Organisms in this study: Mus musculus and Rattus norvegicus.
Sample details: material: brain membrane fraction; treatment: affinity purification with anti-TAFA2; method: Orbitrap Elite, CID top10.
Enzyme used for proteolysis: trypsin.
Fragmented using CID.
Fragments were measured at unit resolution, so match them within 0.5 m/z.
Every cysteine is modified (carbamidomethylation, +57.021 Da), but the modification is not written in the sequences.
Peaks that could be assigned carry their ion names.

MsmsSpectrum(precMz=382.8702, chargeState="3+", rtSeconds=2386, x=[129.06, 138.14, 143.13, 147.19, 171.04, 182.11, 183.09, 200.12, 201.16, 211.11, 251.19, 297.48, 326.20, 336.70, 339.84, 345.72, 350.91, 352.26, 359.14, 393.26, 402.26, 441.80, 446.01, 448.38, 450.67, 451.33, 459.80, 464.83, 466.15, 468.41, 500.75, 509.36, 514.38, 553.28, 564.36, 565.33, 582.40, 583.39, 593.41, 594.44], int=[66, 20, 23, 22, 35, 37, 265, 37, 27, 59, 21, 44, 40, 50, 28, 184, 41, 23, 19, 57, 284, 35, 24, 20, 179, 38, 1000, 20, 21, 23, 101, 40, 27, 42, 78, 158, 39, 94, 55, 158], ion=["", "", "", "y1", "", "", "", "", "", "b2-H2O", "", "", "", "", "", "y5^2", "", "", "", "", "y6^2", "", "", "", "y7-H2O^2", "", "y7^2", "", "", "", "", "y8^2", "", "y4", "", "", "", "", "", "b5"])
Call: EVDLHFMKK 99%
Mods: none
Elemental formula: C52H83N13O14S
Monoisotopic mass: 1145.5903 Da
Precursor error: -1.3 ppm
Backbone bonds with an ion: 6 of 8
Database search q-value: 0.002
Observed mass: 1145.589 Da